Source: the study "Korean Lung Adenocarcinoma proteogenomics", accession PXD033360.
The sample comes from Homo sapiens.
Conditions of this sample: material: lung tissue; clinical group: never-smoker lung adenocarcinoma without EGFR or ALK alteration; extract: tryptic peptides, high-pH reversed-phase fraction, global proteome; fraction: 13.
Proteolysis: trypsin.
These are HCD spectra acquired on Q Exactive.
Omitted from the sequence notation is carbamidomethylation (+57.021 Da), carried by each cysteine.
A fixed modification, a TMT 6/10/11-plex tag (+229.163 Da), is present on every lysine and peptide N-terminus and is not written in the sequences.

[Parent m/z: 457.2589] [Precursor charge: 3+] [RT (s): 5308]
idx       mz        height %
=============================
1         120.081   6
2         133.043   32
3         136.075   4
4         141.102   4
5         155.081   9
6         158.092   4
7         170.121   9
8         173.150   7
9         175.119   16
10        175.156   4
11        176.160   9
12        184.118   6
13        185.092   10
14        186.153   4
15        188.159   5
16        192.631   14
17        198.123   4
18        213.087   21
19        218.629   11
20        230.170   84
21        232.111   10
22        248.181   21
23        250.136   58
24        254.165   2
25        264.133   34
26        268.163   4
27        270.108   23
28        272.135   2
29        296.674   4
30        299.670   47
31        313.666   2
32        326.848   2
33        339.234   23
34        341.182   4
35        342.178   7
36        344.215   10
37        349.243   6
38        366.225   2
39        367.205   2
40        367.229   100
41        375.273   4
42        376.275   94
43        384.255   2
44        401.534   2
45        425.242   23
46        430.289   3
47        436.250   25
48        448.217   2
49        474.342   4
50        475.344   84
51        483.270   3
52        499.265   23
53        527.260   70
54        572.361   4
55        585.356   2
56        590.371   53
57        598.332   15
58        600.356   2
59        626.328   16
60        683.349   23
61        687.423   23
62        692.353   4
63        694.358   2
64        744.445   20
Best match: HCVGPDVK
Confidence in the match: 99%
Formula: C54[13C]8H102N14[15N]2O16S
Theoretical neutral mass: 1368.7590 Da
Cleavages seen: 7 of 7
Peptide ends: one end was not made by the enzyme
Peak labels:
C(cam) immonium: 133.043
int(GP): 155.081
b1^2: 184.118
int(PD-CO): 185.092
int(PD): 213.087
whole tag: 230.170
b2^2: 264.133
int(GPD): 270.108
b3^2: 313.666
a1: 339.234
b4^2: 342.178
y4^2: 344.215
b1: 367.229
y1: 376.275
b6^2: 448.217
y2: 475.344
a2: 499.265
b2: 527.260
y3-H2O: 572.361
y3: 590.371
a3: 598.332
b3: 626.328
b4: 683.349
y4: 687.423
y5: 744.445